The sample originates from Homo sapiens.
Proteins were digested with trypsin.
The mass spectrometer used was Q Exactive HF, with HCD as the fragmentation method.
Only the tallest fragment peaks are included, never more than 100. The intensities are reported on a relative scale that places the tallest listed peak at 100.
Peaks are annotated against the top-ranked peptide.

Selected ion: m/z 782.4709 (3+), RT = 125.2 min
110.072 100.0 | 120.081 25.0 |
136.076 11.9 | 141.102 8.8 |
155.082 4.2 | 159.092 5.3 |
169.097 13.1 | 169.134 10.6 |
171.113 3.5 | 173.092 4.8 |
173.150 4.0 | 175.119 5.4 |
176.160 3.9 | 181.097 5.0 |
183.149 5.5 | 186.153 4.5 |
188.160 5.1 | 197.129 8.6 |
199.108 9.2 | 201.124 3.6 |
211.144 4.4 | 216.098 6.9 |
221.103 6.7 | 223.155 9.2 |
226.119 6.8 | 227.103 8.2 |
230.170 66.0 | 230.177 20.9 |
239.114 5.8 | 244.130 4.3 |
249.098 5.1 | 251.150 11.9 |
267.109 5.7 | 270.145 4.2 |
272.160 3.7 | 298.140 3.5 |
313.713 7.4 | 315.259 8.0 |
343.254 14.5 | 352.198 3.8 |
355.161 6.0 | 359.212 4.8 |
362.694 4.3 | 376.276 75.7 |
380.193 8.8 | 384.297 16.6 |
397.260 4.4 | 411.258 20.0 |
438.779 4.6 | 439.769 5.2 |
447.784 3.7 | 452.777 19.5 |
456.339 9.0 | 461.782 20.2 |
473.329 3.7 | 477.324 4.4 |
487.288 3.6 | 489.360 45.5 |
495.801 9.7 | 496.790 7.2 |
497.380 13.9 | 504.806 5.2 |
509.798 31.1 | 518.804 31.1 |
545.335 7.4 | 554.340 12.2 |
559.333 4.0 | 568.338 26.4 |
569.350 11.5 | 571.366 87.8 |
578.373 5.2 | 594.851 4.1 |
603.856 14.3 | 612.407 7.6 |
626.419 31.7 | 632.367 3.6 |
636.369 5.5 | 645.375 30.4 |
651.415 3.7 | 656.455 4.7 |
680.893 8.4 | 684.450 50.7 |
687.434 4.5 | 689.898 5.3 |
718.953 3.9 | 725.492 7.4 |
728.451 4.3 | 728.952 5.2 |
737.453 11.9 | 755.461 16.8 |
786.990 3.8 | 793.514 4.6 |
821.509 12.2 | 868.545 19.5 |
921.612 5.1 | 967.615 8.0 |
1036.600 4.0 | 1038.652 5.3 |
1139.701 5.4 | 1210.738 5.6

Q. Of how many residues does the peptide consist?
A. Peptide length = 17 residues.

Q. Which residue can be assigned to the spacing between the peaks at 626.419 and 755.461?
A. Delta = 129.042; match: glutamate (E) (residue mass 129.043).

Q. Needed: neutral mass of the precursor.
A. It comes to 2344.391 Da, via (m/z − 1.00728) × 3.

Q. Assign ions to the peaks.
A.
376.276: y1 +K(tmt)
489.360: y2 +I
626.419: y3 +H
313.713: y3++
755.461: y4 +E
868.545: y5 +L
967.615: y6 +V
1038.652: y7 +A
1139.701: y8 +T
1210.738: y9 +A
343.254: b1 +(tmt)-L
456.339: b2 +I
571.366: b3 +D
684.450: b4 +L
821.509: b5 +H
411.258: b5++
461.782: b6++ +T
1036.600: b7 +N
518.804: b7++
568.338: b8++ +V
603.856: b9++ +A
689.898: b11++ +TA
737.453: y4-H2O
452.777: b6-H2O++
509.798: b7-H2O++
559.333: b8-H2O++
594.851: b9-H2O++
645.375: b10-H2O++
680.893: b11-H2O++
315.259: a1
656.455: a4
793.514: a5
155.082: internal AT-H2O
171.113: internal VA
173.092: internal AT
216.098: internal TN
221.103: internal HT-H2O
223.155: internal LH-CO
226.119: internal ATA-H2O
239.114: internal HT
244.130: internal ATA
249.098: internal EH-H2O
251.150: internal LH
267.109: internal EH
272.160: internal VAT
352.198: internal LHT
380.193: internal LEH
110.072: imm H
230.170: cleaved tag

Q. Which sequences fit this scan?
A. (tmt)-LIDLHTNVATAVLEHIK(tmt)
Confidence: 99%
Alternatives: none in contention

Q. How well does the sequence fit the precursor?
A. Compared with the calculated m/z (782.4701), the error amounts to +1.0 ppm.

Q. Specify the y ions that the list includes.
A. y1, y2, y3, y4, y5, y6, y7, y8 and y9.

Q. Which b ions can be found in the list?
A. b1, b2, b3, b4, b5, b6, b7, b8, b9 and b11.